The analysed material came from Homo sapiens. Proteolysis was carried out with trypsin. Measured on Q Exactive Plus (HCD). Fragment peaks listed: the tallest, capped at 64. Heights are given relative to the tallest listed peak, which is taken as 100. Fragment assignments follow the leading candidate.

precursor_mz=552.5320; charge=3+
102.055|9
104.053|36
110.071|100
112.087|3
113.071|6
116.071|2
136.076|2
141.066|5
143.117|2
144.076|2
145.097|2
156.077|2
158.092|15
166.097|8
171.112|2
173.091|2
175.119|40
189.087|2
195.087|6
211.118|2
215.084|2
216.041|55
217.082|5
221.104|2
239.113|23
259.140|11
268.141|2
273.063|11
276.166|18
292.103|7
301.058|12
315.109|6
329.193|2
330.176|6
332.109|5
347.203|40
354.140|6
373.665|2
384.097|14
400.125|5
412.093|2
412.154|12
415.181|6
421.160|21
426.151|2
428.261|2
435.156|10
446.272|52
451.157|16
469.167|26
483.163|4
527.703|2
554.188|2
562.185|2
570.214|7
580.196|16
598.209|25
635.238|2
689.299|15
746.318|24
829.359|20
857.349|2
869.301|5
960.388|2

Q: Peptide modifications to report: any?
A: Yes, it bears phosphorylation on T7 and phosphorylation on Y9.

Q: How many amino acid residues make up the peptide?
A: Residue count: 13.

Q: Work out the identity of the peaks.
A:
  102.06 Imm-E
  104.05 Imm-M
  110.07 Imm-H
  112.09 Imm-R-NH3
  136.08 Imm-Y
  143.12 int(VA-CO)
  145.10 int(AT-CO)
  158.09 y1-NH3
  171.11 int(VA)
  173.09 int(AT)
  175.12 y1
  189.09 int(TD-CO)
  211.12 a2
  216.04 Imm-Y(ph)
  217.08 int(TD)
  221.10 b2-H2O
  239.11 b2
  259.14 y2-NH3
  273.06 int(GY[Phospho]-CO)
  276.17 y2
  301.06 int(GY[Phospho])
  329.19 y3-H2O
  330.18 y3-NH3
  332.11 int(TDD)
  347.20 y3
  354.14 b3
  373.67 y6^2+
  400.13 int(GY[Phospho]V)
  415.18 y7-H3PO4^2+
  428.26 y4-H2O
  435.16 b8-H3PO4^2+
  446.27 y4
  451.16 b4-H2O
  469.17 b4
  570.21 a5
  580.20 b5-H2O
  598.21 b5
  689.30 y5
  746.32 y6
  829.36 y7-H3PO4
  869.30 b8-H3PO4

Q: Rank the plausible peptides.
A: HTDDEMT[Phospho]GY[Phospho]VATR, probability 99%

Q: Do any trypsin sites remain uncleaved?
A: The peptide contains none.

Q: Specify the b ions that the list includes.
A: b2, b3, b4 and b5.